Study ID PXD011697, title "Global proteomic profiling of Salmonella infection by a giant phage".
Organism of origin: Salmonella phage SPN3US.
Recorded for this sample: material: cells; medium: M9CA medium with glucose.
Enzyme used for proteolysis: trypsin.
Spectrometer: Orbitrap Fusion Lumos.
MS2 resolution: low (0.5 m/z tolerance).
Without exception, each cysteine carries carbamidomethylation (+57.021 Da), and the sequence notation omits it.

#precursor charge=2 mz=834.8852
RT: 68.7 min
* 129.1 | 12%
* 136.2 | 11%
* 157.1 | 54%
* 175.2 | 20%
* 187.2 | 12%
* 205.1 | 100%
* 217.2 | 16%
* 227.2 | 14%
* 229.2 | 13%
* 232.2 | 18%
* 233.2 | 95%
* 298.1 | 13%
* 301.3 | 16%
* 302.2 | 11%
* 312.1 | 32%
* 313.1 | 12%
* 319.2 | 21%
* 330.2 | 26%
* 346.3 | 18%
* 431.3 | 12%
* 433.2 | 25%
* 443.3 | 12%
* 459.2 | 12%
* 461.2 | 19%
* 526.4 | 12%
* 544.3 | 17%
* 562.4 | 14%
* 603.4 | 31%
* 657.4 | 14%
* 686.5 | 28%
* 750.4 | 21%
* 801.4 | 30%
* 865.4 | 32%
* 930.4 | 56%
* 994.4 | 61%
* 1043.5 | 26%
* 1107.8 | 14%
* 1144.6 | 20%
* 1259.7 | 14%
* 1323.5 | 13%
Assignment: TMIDTIEDM[Oxidation]GINSGR (firm)
PTMs: oxidation on M9; Monoisotopic mass: 1667.7495 Da; Precursor mass error: +3.8 ppm; Bond coverage: 11 of 14
Peak identities:
y1	175.2
y2	232.2
y3	319.2
y6	603.4
y7	750.4
y8	865.4
y9	994.4
y12	1323.5
b2	233.2
b3	346.3
b4	461.2
b5	562.4
y1-H2O	157.1
y3-H2O	301.3
b4-H2O	443.3
b5-H2O	544.3
b6-H2O	657.4
a2	205.1
y4 or a4	433.2